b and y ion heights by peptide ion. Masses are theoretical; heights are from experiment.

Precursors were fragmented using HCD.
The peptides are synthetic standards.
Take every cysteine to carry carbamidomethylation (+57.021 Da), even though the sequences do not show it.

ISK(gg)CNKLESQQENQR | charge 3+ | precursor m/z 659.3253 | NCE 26
175.119  10 <y1>
201.123  21 <b2>
303.178  6 <y2>
401.694  5 <y6 2+>
417.220  20 <y3>
423.219  8 <b6 2+>
443.261  14 <b3>
445.210  14 <y7 2+>
479.761  16 <b7 2+>
509.731  5 <y8 2+>
544.282  45 <b8 2+>
546.263  38 <y4>
566.273  6 <y9 2+>
587.798  12 <b9 2+>
603.292  5 <b4>
630.321  6 <y10 2+>
651.827  30 <b10 2+>
674.322  59 <y5>
687.342  19 <y11 2+>
715.856  15 <b11 2+>
767.357  71 <y12 2+>
780.378  10 <b12 2+>
802.380  21 <y6>
845.430  11 <b6>
888.426  66 <y13 2+>
889.412  69 <y7>
901.429  5 <b14 2+>
931.942  100 <y14 2+>
958.514  8 <b7>
1018.455  32 <y8>
1087.556  15 <b8>
1131.539  7 <y9>

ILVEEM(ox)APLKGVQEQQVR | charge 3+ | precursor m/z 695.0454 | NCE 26
175.119  2 <y1>
227.175  38 <b2>
326.244  6 <b3>
394.206  1 <y6 2+>
455.286  3 <b4>
530.305  1 <y4>
536.299  2 <y9 2+>
584.329  1 <b5>
599.331  2 <b11 2+>
641.367  13 <y11 2+>
659.347  3 <y5>
676.886  11 <y12 2+>
750.404  14 <y13 2+>
787.406  7 <y6>
802.401  2 <b7>
814.925  19 <y14 2+>
879.446  51 <y15 2+>
928.980  100 <y16 2+>
943.496  5 <y8>
985.522  16 <y17 2+>
1071.591  1 <y9>
1281.727  2 <y11>

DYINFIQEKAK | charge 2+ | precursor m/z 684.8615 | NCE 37
147.113  12 <y1>
218.150  19 <y2>
279.098  100 <b2>
346.245  28 <y3>
392.182  12 <b3>
432.253  3 <y7 2+>
475.287  24 <y4>
489.274  4 <y8 2+>
506.225  6 <b4>
545.816  2 <y9 2+>
603.346  27 <y5>
653.293  7 <b5>
716.430  36 <y6>
863.499  30 <y7>
977.541  50 <y8>
1090.625  9 <y9>

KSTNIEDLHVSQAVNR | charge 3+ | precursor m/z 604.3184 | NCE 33
175.119  26 <y1>
216.134  5 <b2>
289.162  6 <y2>
317.182  2 <b3>
388.230  9 <y3>
431.225  2 <b4>
455.746  23 <y8 2+>
459.267  14 <y4>
512.288  9 <y9 2+>
519.764  15 <b9 2+>
544.309  5 <b5>
569.299  3 <b10 2+>
569.802  5 <y10 2+>
587.326  14 <y5>
612.815  2 <b11 2+>
634.323  7 <y11 2+>
673.352  3 <b6>
674.358  100 <y6>
676.844  2 <b12 2+>
690.865  6 <y12 2+>
712.362  1 <b13 2+>
747.887  4 <y13 2+>
773.426  64 <y7>
788.378  16 <b7>
798.410  6 <y14 2+>
841.926  8 <y15 2+>
901.463  20 <b8>
910.485  21 <y8>
1023.569  6 <y9>
1038.521  2 <b9>
1138.596  6 <y10>

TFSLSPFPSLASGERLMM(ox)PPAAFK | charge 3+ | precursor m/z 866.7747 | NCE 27
147.113  6 <y1>
249.123  19 <b2>
294.181  6 <y2>
336.155  14 <b3>
365.218  2 <y3>
449.239  2 <b4>
536.271  9 <b5>
630.361  11 <y6>
725.863  2 <y13 2+>
761.381  4 <y14 2+>
817.923  2 <y15 2+>
861.439  18 <y16 2+>
909.966  36 <y17 2+>
911.464  6 <b17 2+>
983.500  6 <y18 2+>
1032.026  100 <y19 2+>
1033.508  24 <b19 2+>
1075.542  34 <y20 2+>
1132.084  12 <y21 2+>
1175.600  22 <y22 2+>
1306.665  2 <y11>
1450.718  2 <y13>
1521.755  2 <y14>
1818.924  2 <y17>

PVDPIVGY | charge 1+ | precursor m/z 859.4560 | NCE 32
182.081  8 <y1>
197.128  13 <b2>
239.103  7 <y2>
312.155  100 <b3>
338.171  15 <y3>
409.208  34 <b4>
522.292  59 <b5>
548.308  37 <y5>
621.361  30 <b6>

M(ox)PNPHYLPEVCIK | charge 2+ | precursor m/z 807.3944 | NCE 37
147.113  57 <y1>
260.197  40 <y2>
359.138  32 <b3>
373.199  6 <y6 2+>
420.228  64 <y3>
511.273  23 <y8 2+>
519.296  26 <y4>
548.250  10 <b9 2+>
579.802  7 <y9 2+>
593.250  18 <b5>
628.329  17 <y10 2+>
745.391  100 <y6>
756.313  30 <b6>
858.475  34 <y7>
869.397  52 <b7>
1021.539  38 <y8>
1095.493  7 <b9>
1158.598  8 <y9>
1255.650  11 <y10>

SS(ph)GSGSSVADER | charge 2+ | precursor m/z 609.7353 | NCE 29
175.119  11 <y1>
255.038  6 <b2>
304.162  40 <y2>
419.188  9 <y3>
454.209  6 <y9 2+>
490.226  29 <y4>
589.294  16 <y5>
676.326  34 <y6>
763.358  27 <y7>
820.380  48 <y8>
907.412  100 <y9>
964.433  16 <y10>

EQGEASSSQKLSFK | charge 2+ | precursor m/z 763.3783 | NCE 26
147.113  19 <y1>
258.108  59 <b2>
294.181  28 <y2>
315.130  24 <b3>
381.213  52 <y3>
444.173  18 <b4>
494.297  32 <y4>
515.210  12 <b5>
541.796  28 <y10 2+>
602.242  3 <b6>
606.317  13 <y11 2+>
622.392  17 <y5>
634.828  93 <y12 2+>
698.857  35 <y13 2+>
750.451  10 <y6>
837.483  27 <y7>
924.515  53 <y8>
1011.547  100 <y9>
1032.459  6 <b10>
1082.584  91 <y10>
1145.543  15 <b11>
1211.627  15 <y11>
1232.575  12 <b12>
1268.648  90 <y12>
1379.644  5 <b13>

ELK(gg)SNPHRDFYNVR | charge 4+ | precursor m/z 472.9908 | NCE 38
175.119  26 <y1>
274.187  11 <y2>
388.230  18 <y3>
401.872  13 <y9 3+>
485.249  26 <y7 2+>
551.294  9 <y4>
553.778  58 <y8 2+>
602.305  100 <y9 2+>
659.326  20 <y10 2+>
698.362  19 <y5>
702.842  58 <y11 2+>
813.389  15 <y6>

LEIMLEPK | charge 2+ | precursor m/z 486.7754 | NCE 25
147.113  1 <y1>
243.134  76 <b2>
244.166  26 <y2>
356.218  9 <b3>
365.712  7 <y6 2+>
373.208  5 <y3>
486.292  25 <y4>
487.258  5 <b4>
617.333  35 <y5>
730.417  100 <y6>
859.459  21 <y7>

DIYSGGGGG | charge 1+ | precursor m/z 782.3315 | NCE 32
133.061  22 <y2>
190.082  41 <y3>
229.118  84 <b2>
247.104  50 <y4>
304.125  57 <y5>
391.157  100 <y6>
392.182  45 <b3>
554.221  52 <y7>

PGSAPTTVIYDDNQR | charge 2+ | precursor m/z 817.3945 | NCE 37
155.081  39 <b2>
175.119  17 <y1>
242.114  90 <b3>
303.178  5 <y2>
313.151  30 <b4>
410.203  4 <b5>
417.220  63 <y3>
532.247  54 <y4>
647.274  18 <y5>
810.338  50 <y6>
923.422  64 <y7>
1022.490  30 <y8>
1123.538  31 <y9>
1224.585  24 <y10>
1321.638  100 <y11>
1392.675  6 <y12>
1479.707  4 <y13>
1536.729  10 <y14>